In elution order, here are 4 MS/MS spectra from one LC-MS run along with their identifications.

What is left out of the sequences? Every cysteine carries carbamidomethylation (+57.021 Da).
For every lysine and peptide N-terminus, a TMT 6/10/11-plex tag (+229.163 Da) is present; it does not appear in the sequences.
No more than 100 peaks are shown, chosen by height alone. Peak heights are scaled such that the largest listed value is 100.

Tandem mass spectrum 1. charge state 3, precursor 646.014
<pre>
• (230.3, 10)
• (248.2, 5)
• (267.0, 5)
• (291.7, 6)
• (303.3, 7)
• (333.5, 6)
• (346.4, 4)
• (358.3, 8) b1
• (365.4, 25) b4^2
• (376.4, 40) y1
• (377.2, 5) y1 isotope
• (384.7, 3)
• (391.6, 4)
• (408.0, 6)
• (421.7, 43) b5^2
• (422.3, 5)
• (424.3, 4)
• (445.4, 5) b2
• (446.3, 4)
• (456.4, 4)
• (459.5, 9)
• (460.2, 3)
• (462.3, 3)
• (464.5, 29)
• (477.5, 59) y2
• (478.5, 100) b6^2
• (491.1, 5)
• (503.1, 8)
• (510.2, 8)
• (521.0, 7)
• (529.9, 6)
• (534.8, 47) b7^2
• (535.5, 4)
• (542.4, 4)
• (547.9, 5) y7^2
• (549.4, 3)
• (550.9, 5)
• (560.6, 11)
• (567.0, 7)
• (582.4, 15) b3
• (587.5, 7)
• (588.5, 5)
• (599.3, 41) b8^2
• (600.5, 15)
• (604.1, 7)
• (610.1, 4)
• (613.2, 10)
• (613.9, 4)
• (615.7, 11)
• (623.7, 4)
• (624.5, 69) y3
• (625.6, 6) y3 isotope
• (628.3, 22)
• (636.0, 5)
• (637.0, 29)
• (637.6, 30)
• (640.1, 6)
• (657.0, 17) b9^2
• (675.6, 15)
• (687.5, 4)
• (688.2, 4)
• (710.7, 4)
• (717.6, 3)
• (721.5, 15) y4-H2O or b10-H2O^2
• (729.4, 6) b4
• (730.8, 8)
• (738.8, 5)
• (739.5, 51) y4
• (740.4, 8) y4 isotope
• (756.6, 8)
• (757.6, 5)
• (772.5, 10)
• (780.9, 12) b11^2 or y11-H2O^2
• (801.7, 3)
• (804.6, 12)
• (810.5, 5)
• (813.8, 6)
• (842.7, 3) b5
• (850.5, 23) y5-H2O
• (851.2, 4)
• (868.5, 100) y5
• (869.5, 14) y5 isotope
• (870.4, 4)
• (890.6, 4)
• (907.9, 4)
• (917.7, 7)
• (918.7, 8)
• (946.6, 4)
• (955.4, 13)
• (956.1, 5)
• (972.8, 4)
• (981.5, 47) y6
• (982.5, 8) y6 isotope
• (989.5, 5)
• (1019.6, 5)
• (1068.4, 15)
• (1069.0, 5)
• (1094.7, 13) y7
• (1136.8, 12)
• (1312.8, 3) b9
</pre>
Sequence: QSHM[Oxidation]LLIEDM[Oxidation]TK
Estimated probability: 99%
Monoisotopic mass: 1935.0211 Da | Source protein: Titin (Ttn, A2ASS6) | Residues whose order the peaks leave open: none

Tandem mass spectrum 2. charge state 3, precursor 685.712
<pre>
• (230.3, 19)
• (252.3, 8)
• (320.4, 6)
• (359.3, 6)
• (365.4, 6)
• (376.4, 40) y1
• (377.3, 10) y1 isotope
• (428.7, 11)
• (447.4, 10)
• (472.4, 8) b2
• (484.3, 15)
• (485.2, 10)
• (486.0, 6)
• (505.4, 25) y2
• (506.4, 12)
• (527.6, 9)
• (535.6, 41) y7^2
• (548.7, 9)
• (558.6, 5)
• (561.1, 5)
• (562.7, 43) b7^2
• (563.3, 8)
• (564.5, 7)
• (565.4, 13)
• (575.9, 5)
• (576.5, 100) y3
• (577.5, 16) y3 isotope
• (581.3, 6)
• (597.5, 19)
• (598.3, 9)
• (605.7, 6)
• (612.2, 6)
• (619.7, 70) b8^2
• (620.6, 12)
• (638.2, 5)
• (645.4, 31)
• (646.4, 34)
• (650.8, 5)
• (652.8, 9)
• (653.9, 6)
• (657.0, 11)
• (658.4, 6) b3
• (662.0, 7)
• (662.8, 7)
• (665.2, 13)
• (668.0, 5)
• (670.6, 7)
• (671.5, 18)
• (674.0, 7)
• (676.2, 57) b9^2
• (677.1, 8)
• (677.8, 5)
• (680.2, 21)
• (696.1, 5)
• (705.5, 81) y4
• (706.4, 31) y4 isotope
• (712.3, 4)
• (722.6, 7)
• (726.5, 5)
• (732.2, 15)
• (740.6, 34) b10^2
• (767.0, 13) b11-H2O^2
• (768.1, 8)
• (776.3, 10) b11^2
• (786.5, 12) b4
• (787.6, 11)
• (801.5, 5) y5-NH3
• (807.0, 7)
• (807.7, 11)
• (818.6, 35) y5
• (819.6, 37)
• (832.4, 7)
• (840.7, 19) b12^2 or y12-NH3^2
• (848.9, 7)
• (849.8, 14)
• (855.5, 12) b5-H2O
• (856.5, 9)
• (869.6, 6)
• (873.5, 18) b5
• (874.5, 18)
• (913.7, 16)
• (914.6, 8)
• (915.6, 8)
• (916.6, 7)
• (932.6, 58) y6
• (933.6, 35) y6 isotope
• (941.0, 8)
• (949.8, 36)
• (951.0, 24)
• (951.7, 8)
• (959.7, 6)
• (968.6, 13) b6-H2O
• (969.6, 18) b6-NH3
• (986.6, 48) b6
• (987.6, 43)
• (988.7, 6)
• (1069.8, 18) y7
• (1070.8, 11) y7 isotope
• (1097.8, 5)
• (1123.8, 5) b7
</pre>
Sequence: ELWQSIHNLEAEK
Estimated probability: 99%
Monoisotopic mass: 2054.1202 Da | Source protein: Troponin T, cardiac muscle (Tnnt2, P50752) | Residues whose order the peaks leave open: E1-L2

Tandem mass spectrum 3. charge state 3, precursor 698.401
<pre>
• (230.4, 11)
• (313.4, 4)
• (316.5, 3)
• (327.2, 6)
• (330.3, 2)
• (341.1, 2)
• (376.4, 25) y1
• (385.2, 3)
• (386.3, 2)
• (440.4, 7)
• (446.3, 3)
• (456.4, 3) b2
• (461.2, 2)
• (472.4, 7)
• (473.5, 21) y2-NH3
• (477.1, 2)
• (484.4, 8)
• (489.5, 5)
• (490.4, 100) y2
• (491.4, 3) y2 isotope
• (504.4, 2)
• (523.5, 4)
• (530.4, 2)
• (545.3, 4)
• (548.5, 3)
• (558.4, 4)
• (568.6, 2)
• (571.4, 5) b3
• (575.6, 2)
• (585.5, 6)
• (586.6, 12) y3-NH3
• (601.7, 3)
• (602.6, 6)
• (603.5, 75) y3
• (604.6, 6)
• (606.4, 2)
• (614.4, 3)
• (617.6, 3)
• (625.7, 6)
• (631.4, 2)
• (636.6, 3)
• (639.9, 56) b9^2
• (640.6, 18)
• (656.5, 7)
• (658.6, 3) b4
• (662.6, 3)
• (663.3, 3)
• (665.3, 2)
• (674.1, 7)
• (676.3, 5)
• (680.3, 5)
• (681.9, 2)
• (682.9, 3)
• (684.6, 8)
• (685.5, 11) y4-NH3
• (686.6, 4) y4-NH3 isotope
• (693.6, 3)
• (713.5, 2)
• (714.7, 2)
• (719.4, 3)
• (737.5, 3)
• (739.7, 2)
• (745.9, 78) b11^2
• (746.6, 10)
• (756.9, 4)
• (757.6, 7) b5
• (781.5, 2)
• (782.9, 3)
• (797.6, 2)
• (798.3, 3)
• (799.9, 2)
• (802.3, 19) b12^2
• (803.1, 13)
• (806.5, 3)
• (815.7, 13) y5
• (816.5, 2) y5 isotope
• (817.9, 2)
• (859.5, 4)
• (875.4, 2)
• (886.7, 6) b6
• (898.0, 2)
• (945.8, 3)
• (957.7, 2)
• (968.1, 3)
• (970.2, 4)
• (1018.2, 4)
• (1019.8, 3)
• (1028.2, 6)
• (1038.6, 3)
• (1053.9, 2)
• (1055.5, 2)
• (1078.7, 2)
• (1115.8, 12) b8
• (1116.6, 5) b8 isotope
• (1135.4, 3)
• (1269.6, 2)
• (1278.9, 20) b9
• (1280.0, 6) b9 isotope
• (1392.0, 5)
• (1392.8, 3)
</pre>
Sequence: ILDSVEDNYIVLNK
Estimated probability: 99%
Monoisotopic mass: 2092.1822 Da | Source protein: Insulin receptor (Insr, P15208) | Residues whose order the peaks leave open: I1-L2, D7-N8, I10-V11

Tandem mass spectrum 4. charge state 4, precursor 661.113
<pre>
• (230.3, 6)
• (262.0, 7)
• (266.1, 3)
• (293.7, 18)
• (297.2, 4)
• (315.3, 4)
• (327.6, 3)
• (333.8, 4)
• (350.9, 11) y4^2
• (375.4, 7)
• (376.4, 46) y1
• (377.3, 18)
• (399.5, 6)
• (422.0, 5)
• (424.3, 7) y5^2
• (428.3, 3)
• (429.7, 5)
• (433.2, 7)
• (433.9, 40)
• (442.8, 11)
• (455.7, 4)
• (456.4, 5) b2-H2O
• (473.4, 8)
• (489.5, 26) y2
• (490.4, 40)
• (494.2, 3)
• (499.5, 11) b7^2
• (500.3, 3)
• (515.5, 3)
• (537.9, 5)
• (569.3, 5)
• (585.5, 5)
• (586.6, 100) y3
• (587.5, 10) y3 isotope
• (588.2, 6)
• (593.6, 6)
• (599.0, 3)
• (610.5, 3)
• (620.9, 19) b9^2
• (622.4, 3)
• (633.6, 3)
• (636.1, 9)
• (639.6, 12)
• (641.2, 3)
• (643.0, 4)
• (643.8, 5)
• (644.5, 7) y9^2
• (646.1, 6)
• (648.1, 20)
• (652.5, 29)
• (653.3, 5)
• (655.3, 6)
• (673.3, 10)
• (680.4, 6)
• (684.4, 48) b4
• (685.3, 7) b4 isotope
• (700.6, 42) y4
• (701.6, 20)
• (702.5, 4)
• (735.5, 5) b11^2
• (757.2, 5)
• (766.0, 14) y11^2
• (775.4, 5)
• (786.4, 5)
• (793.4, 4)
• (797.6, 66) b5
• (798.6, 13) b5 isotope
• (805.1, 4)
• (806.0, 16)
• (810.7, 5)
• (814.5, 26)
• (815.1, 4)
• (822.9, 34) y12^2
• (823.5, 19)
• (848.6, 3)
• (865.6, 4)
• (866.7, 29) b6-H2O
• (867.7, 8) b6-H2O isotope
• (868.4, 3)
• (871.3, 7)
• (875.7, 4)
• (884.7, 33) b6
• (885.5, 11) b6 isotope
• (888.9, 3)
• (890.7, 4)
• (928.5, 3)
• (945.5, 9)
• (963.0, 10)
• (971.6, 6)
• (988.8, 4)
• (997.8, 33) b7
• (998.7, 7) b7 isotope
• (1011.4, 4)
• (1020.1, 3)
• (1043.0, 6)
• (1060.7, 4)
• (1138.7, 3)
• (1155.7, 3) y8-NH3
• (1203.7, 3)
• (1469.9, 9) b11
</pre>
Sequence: FPPLISINENDPDLM[Oxidation]NPIK
Estimated probability: 99%
Monoisotopic mass: 2640.4239 Da | Residues whose order the peaks leave open: F1-L4, P12-L14

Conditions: Sample species: Mus musculus. Recorded for this sample: strain: Diversity Outbred; material: heart; mixed in run: 10 mice of ages 6, 12 and 18 months, both sexes. Protein digestion was performed with trypsin. Spectra from Orbitrap Fusion, fragmentation method CID. Fragment masses are of low resolution, good to about 0.5 m/z.